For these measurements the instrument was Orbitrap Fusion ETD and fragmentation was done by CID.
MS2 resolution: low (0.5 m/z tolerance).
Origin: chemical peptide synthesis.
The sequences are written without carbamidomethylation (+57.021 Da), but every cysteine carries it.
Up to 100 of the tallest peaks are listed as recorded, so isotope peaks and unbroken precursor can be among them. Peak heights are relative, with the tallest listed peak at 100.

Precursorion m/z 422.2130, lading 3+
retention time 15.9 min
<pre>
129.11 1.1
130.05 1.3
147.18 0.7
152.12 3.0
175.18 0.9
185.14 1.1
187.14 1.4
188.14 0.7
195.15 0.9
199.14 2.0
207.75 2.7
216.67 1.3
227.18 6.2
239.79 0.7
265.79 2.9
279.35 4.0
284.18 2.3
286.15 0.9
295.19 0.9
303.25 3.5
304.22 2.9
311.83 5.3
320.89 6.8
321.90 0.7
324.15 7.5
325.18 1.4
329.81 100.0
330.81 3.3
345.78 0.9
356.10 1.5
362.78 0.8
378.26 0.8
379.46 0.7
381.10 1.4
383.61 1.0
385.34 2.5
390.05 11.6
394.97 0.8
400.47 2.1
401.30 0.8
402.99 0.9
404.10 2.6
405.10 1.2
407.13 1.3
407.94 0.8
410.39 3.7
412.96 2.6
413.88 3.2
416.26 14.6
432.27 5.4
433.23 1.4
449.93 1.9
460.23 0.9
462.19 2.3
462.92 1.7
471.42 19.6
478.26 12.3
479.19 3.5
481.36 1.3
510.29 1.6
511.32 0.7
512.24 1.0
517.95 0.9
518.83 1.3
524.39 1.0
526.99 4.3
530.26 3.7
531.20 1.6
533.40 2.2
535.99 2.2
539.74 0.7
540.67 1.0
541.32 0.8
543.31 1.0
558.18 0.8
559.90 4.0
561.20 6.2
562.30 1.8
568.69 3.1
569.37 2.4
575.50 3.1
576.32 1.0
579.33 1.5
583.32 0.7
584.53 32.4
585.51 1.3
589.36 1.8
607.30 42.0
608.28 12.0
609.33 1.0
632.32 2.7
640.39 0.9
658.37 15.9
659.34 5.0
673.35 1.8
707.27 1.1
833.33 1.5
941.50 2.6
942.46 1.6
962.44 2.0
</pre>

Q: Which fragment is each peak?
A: 303.25 y2 +RK | 152.12 y2(2+) | 432.27 y3 +E | 658.37 y5 +PE | 329.81 y5(2+) | 941.50 y8 +PGE | 471.42 y8(2+) | 535.99 y9(2+) +E | 584.53 y10(2+) +P | 390.05 y10(3+) | 324.15 b3 +PPE | 478.26 b5 +PG | 607.30 b6 +E | 962.44 b9 +PEE | 559.90 b10(2+) +R | 416.26 prec-H2O(3+) | 433.23 y3+i | 479.19 b5+i | 608.28 b6+i | 659.34 y5+i | 942.46 y8+i

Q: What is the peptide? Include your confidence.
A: PPEPGEPEERK [almost certain, 99%]

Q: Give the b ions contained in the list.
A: b3, b5, b6, b9 and b10.

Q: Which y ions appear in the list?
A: y2, y3, y5, y8, y9 and y10.